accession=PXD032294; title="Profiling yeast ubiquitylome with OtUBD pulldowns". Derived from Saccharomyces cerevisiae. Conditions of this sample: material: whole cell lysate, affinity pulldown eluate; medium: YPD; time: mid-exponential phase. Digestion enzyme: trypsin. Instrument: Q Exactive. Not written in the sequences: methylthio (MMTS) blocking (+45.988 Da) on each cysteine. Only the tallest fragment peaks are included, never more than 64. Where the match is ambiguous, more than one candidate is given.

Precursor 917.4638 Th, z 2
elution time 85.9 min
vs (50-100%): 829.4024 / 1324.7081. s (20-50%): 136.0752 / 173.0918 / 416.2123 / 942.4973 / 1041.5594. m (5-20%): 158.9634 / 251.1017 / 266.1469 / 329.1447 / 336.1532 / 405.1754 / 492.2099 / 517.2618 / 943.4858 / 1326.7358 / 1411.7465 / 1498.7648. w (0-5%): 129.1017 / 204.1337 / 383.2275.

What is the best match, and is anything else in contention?
  TAYSSPSVVLPSQTPDGK, 0.99

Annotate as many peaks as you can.
204.1337,y2
416.2123,y4
517.2618,y5
829.4024,y8
942.4973,y9
1041.5594,y10
1324.7081,y13
1411.7465,y14
1498.7648,y15
173.0918,b2
336.1532,b3
129.1017,y1-H2O
405.1754,b4-H2O
492.2099,b5-H2O
251.1017,internal YS
383.2275,internal PSVV
136.0752,imm Y